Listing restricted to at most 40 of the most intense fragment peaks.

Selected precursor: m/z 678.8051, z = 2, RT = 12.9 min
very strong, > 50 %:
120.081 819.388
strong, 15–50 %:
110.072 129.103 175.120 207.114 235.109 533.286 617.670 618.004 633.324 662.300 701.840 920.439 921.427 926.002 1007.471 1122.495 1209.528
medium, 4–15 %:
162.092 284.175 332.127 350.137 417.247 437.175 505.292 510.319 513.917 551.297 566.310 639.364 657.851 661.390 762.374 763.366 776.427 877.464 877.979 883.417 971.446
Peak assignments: imm F (120.081); y1 (175.120); a2 (207.114); b2 (235.109); b3-H2O (332.127); b3 (350.137); y3 (417.247); b4 (437.175); y5 (633.324); y6 (762.374); y7 (819.388); y8 (920.439); y9 (1007.471); y10 (1122.495); y11 (1209.528)
Possible peptides: {"FSDSTGETDIER": "confident, 99%"}
PTMs: none | Theoretical neutral mass: 1355.5841 Da | Precursor mass error: +8.5 ppm | Bonds covered: 9 of 11 | Taxon: Acididesulfobacillus acetoxydans | Precursor neutral mass: 1355.596 Da | Order taken from the database: T8-D9, I10-E11

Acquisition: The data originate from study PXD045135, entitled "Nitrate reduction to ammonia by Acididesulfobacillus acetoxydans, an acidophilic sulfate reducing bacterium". Species: Acididesulfobacillus acetoxydans. Conditions of this sample: strain: DSM 29876; material: cells; medium: anoxic basal medium with glycerol and yeast extract; time: mid-exponential phase; treatment: nitrate as electron acceptor (20 mM nitrate). The digest was prepared with trypsin. Spectra were acquired by HCD fragmentation; the instrument was Orbitrap Exploris 480.